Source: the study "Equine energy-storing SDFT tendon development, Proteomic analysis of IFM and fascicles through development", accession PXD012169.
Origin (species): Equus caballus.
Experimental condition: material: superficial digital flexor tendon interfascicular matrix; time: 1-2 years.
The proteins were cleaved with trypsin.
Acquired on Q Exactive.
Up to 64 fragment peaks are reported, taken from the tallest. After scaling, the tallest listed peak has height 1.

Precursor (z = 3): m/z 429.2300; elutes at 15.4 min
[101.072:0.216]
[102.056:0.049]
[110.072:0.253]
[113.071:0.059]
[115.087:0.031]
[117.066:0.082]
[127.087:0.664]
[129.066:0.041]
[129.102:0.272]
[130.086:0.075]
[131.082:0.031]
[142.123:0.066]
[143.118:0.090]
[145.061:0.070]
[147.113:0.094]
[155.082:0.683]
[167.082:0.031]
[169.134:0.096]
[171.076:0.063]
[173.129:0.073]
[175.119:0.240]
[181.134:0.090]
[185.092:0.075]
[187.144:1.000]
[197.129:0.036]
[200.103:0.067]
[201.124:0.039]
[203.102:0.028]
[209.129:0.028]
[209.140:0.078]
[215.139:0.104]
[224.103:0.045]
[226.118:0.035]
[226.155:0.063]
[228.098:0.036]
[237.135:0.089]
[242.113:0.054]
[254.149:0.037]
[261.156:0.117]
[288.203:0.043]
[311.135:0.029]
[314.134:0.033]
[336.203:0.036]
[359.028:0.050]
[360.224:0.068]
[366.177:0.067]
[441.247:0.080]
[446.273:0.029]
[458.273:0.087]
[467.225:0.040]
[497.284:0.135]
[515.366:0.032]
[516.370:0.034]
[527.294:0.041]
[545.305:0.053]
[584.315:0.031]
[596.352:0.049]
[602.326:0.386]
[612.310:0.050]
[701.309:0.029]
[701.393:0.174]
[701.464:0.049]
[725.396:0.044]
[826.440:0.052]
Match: TLSGTTEVHVNK
Chance of being right: 99%
Modified residues: none; Chemical formula: C54H92N16O20; Calculated mass: 1284.6674 Da; Bonds covered: 8 of 11; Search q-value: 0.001; Protein match: Collagen alpha-3(VI) chain (COL6A3, A0A5F5PTP6); Residues: 732-743; Protein's organism: Equus caballus; Precursor neutral mass: 1284.668 Da
Fragment annotation: {"102.056": "imm E", "110.072": "imm H", "129.102": "y(1)-18", "130.086": "y(1)-17", "131.082": "y(2)^2+", "147.113": "y(1)", "187.144": "a(2)", "197.129": "b(2)-18", "215.139": "b(2)", "261.156": "y(2)", "336.203": "int. VHV", "360.224": "y(3)", "366.177": "int. EVH", "467.225": "int. TEVH", "497.284": "y(4)", "596.352": "y(5)", "725.396": "y(6)", "826.440": "y(7)"}